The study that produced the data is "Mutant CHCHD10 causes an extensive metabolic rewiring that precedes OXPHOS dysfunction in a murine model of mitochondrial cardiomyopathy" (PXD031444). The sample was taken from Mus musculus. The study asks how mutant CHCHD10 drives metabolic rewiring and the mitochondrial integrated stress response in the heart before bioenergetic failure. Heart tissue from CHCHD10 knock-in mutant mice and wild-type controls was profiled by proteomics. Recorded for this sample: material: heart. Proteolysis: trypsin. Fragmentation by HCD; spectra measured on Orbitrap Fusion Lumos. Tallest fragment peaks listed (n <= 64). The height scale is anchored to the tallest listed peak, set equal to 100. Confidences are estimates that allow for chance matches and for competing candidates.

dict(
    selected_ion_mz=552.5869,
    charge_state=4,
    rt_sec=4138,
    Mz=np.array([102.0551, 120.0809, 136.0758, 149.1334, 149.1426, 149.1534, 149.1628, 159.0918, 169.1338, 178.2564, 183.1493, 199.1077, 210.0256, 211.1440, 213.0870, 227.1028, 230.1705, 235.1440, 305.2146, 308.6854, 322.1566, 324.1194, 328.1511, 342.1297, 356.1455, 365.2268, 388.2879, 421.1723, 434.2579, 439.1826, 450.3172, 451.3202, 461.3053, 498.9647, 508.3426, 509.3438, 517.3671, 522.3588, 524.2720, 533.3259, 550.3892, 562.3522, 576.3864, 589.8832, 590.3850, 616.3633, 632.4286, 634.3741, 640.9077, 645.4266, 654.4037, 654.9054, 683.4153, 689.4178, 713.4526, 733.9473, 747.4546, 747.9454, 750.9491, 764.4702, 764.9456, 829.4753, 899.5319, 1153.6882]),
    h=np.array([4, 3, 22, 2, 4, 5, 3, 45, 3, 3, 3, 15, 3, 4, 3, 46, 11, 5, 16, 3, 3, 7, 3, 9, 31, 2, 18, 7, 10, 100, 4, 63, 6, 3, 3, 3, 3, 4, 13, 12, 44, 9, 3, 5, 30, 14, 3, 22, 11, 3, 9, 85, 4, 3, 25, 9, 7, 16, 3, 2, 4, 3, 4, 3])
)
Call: [TMTpro]-EVTIK[TMTpro]EWYVK[TMTpro] (prob. 99%)
PTMs: a TMTpro tag on the N-terminus, a TMTpro tag on K5 and a TMTpro tag on K10 | Formula: C86[13C]21H170N16[15N]6O26 | Theoretical neutral mass: 2206.3183 Da | Bond coverage: 9 of 9
Explained peaks:
  451.3202 y1 +K[TMTpro]
  550.3892 y2 +V
  713.4526 y3 +Y
  899.5319 y4 +W
  434.2579 b1 +[TMTpro]-E
  533.3259 b2 +V
  634.3741 b3 +T
  747.4546 b4 +I
  590.3850 b5 2+ +K[TMTpro]
  654.9054 b6 2+ +E
  747.9454 b7 2+ +W
  829.4753 b8 2+ +Y
  616.3633 b3-H2O
  562.3522 int K[TMTpro]E
  102.0551 imm E
  136.0758 imm Y
  159.0918 imm W
  305.2146 cleaved tag